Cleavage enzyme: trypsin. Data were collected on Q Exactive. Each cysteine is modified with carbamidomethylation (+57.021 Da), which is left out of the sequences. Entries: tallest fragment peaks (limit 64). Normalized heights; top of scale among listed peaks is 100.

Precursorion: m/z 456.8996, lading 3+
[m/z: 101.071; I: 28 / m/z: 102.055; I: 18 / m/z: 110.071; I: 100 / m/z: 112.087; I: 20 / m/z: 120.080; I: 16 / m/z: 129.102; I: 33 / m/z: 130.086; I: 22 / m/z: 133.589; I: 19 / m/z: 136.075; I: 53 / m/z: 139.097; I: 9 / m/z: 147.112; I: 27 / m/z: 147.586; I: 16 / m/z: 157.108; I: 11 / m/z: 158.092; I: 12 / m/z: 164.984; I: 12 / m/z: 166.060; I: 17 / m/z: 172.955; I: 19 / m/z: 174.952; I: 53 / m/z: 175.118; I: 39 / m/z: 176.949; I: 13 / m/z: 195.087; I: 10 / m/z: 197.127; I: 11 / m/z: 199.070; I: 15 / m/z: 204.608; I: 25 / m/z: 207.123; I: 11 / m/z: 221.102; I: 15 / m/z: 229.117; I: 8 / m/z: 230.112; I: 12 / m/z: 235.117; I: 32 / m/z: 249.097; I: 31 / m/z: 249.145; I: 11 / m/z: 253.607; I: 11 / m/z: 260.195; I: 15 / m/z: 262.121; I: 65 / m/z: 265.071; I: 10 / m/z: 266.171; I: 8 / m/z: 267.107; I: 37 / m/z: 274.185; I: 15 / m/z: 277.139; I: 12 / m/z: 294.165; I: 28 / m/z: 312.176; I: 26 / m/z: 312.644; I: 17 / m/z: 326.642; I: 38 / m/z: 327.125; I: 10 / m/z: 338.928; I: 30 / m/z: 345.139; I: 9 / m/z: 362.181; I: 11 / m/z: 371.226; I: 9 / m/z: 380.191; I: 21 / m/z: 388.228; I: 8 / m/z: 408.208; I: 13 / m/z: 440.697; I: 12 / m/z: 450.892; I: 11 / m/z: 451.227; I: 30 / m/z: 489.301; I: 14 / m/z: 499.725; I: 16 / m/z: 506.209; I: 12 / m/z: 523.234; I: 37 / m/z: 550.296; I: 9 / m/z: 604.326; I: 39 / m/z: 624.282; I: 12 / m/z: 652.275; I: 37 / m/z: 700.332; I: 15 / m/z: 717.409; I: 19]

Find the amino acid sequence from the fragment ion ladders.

The 3+ precursor ion, m/z 456.8996, has neutral mass 1367.677 Da.

For the y series, read from the C-terminus and start from water plus a proton (19.018):
y1 147.112: +128.094 = K
y2 260.195: +113.083 = L/I
y4 489.301: +229.106 = maybe Q + T; order not shown
y5 604.326: +115.025 = D
y6 717.409: +113.083 = L/I
From the final y ion to the full peptide (MH+): 651.28 = an unassigned stretch

b series, reading in from the N-terminus, initial value a proton (1.007):
b2 294.165: +293.158 = maybe H + R; order not shown
b3 408.208: +114.043 = N
b4 523.234: +115.026 = D
b5 652.275: +129.041 = E

Result: <gap 293.158>NDELD<gap 229.106>LK, incomplete where a mass is shown. Read L as L or I.

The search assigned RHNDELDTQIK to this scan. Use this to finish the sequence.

RH weighs 293.160, for the gap of 293.158.
TQ weighs 229.106, for the gap of 229.106.
The whole peptide comes to 1367.679 Da, against 1367.677 measured.

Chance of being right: 99%
Fragment annotation:
- immonium H, 110.071
- b(4)++, 262.121
- y(5), 604.326
- b(5)++, 326.642
- b(4), 523.234
- b(5), 652.275
- y(1)-H2O, 129.102
- precursor-NH3+++, 451.227
- b(2), 294.165
- immonium Q, 101.071
- y(1), 147.112
- b(3)++, 204.608
- y(1)-NH3, 130.086
- immonium R-NH3, 112.087
- y(6), 717.409
- immonium E, 102.055
- b(2)++, 147.586
- y(2), 260.195
- y(4), 489.301
- b(3), 408.208
- b(7)++, 440.697
- int. TQ, 230.112
- b(4)-NH3, 506.209
- b(2)-NH3, 277.139
- a(5), 624.282
- precursor-H2O+++, 450.892
- b(4)-NH3++, 253.607
- int. DTQ-H2O, 327.125
- int. DTQ, 345.139
- y(3)-NH3, 371.226
- a(2), 266.171
- int. LD, 229.117